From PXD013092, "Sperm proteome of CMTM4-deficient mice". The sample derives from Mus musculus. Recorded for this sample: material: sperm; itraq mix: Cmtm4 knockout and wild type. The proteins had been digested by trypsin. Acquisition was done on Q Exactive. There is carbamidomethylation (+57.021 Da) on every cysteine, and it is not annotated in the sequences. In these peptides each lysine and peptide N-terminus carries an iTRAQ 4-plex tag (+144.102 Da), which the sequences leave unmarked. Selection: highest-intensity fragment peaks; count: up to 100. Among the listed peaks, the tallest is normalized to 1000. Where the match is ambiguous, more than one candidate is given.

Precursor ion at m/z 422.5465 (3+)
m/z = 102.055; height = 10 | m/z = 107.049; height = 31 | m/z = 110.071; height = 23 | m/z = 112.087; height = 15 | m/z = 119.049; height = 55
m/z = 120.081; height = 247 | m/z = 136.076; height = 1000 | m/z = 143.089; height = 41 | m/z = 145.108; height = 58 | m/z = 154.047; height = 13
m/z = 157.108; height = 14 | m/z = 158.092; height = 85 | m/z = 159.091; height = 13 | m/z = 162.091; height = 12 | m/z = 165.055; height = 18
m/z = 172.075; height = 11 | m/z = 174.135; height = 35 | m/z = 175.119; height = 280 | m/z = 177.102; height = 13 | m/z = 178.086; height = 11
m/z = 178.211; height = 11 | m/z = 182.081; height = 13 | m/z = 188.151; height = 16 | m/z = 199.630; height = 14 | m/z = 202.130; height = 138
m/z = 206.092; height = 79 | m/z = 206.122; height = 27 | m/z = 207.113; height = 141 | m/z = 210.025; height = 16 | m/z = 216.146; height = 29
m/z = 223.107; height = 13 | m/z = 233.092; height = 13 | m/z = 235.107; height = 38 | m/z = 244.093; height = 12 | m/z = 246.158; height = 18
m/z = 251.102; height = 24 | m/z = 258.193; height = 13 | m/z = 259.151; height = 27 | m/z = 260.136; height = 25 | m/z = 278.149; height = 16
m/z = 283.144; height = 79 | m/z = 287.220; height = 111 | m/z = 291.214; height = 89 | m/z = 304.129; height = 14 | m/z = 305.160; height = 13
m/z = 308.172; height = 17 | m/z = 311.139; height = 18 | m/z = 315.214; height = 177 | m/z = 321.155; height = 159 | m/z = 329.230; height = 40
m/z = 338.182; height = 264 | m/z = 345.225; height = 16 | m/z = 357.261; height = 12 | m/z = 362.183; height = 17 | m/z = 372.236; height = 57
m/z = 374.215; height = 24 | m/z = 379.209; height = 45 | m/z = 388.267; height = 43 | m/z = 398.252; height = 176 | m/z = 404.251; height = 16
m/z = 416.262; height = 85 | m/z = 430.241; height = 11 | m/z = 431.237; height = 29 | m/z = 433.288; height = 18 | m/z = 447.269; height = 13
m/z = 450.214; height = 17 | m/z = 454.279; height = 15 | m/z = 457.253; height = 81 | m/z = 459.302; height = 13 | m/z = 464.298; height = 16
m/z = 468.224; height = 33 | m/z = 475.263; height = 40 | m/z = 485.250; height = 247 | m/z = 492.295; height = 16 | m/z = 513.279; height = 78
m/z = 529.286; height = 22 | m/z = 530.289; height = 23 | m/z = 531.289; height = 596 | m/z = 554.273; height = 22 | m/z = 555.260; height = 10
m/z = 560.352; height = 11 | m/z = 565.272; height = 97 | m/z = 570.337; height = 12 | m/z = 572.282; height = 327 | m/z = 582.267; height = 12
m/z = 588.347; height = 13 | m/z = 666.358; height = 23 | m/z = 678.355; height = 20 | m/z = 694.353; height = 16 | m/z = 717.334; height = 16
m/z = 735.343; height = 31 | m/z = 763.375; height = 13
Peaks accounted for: [(175.119, "y1 +R"), (338.182, "y2 +Y"), (485.250, "y3 +F"), (572.282, "y4 +S"), (735.343, "y5 +Y"), (202.130, "b1 +G"), (315.214, "b2 +L"), (416.262, "b3 +T"), (531.289, "b4 +D"), (694.353, "b5 +Y"), (157.108, "y1-H2O"), (158.092, "y1-NH3"), (321.155, "y2-NH3"), (468.224, "y3-NH3"), (554.273, "y4-H2O"), (555.260, "y4-NH3"), (717.334, "y5-H2O"), (398.252, "b3-H2O"), (513.279, "b4-H2O"), (763.375, "b6-H2O"), (174.135, "a1"), (287.220, "a2"), (388.267, "a3"), (666.358, "a5"), (207.113, "int. SF-CO"), (223.107, "int. YS-CO"), (233.092, "int. YS-H2O"), (235.107, "int. SF"), (251.102, "int. YS"), (283.144, "int. FY-CO"), (311.139, "int. FY"), (112.087, "imm R-NH3"), (120.081, "imm F"), (136.076, "imm Y"), (145.108, "whole tag")]
Candidates:
  GLTDYSFYR - firm
Modifications: only the fixed ones
Monoisotopic mass: 1264.6210 Da
Precursor error: -2.6 ppm
Intensity explained: 77%
Backbone bonds with an ion: 8 of 8
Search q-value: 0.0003
Source protein: Izumo sperm-egg fusion protein 1 (Izumo1, Q9D9J7)
Position in protein: 192-200
Measured neutral mass: 1264.618 Da